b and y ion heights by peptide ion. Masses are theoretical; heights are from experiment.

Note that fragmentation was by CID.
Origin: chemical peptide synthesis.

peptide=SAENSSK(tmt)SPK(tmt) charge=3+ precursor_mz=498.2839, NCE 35
473.328, 100 [y2]; 560.361, 57 [y3]; 467.246, 43 [b7++]; 510.762, 31 [b8++]; 459.313, 29 [y4++]; 603.366, 26 [y7++]; 546.345, 16 [y6++]; 502.829, 15 [y5++]
402.162, 10 [b4]; 667.888, 9 [y8++]; 376.276, 8 [y1]; 237.168, 5 [y2++]; 288.119, 5 [b3]; 559.288, 4 [b9++]; 576.226, 3 [b6]; 159.076, 2 [b2]
280.684, 2 [y3++]

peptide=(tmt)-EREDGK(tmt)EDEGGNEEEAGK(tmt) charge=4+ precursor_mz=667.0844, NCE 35
721.334, 100 [b15+++]; 473.249, 98 [b8+++]; 745.013, 66 [b16+++]; 635.306, 54 [b13+++]; 380.195, 47 [b4++]; 433.297, 37 [y2]; 504.334, 30 [y3]; 953.973, 27 [y14++]
678.320, 24 [b14+++]; 633.377, 23 [y4]; 592.292, 21 [b12+++]; 516.263, 14 [b9+++]; 709.370, 12 [b8++]; 636.318, 9 [y14+++]; 651.856, 8 [b7++]; 762.419, 8 [y5]
376.276, 7 [y1]; 644.357, 7 [b3]; 952.455, 7 [b13++]; 617.311, 6 [y13+++]; 764.021, 6 [b17+++]; 434.907, 5 [b7+++]; 1248.591, 5 [y10]; 554.277, 4 [b11+++]
830.913, 4 [b11++]; 1016.977, 4 [b14++]; 381.713, 3 [y5++]; 624.799, 3 [y10++]; 769.708, 3 [y17+++]; 887.934, 3 [b12++]; 1119.548, 3 [y9]; 322.682, 2 [b3++]
503.256, 2 [y7++]; 560.278, 2 [y9++]; 587.335, 2 [b6++]; 759.383, 2 [b4]; 773.891, 2 [b9++]; 802.402, 2 [b10++]; 217.152, 1 [y2++]; 252.671, 1 [y3++]
258.161, 1 [b2++]; 359.213, 1 [b1]; 391.892, 1 [b6+++]; 515.314, 1 [b2]; 535.270, 1 [b10+++]; 891.462, 1 [y6]; 1081.498, 1 [b15++]; 1363.617, 1 [y11]

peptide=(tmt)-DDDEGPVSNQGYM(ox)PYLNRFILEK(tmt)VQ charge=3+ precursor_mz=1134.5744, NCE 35
575.251, 100 [b3]; 1414.236, 80 [y22++]; 875.017, 60 [y12++]; 1349.715, 60 [y21++]; 460.224, 40 [b2]; 704.294, 40 [b4]; 957.436, 40 [b7]; 1223.144, 40 [y18++]
1471.750, 40 [y23++]; 603.403, 20 [y3]; 761.315, 20 [b5]; 845.529, 20 [y5]; 958.613, 20 [y6]; 1058.577, 20 [y15++]; 1400.160, 20 [b22++]